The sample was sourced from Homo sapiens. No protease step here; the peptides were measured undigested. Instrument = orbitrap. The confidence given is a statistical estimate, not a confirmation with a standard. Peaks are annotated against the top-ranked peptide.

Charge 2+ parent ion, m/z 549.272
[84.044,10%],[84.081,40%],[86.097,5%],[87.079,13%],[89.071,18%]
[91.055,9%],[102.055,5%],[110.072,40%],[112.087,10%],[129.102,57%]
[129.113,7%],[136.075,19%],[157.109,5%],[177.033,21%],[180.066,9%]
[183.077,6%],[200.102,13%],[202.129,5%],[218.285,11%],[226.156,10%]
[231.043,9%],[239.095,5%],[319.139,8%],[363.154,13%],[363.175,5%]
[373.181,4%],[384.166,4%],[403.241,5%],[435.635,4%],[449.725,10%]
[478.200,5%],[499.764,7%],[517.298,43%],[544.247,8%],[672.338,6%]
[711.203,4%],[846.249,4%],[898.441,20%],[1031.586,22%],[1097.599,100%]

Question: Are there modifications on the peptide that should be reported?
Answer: Nope.

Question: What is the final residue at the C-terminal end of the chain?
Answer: That is tyrosine (Y).

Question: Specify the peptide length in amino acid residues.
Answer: Its length is 9 residues.

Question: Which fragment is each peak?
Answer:
m/z 319.139: y2 +HY
m/z 544.247: y4 +PQ
m/z 672.338: y5 +K
m/z 898.441: y7 +PE
m/z 449.725: y7^2
m/z 200.102: b2 +AQ
m/z 183.077: b2-NH3
m/z 363.175: internal PQH
m/z 84.044: imm(E-H2O)
m/z 84.081: imm(K-NH3)
m/z 102.055: imm(E)
m/z 110.072: imm(H)
m/z 136.075: imm(Y)

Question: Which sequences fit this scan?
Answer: AQPEKPQHY (95%)

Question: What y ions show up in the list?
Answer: y2, y4, y5 and y7.

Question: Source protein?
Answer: RING finger protein unkempt homolog (UNK, Q9C0B0), residues 26 to 34.

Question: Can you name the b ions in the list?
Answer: b2.

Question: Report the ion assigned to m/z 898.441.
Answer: The identity of the m/z 898.441 peak is y7: the last 7 residues (PEKPQHY), charge 1+.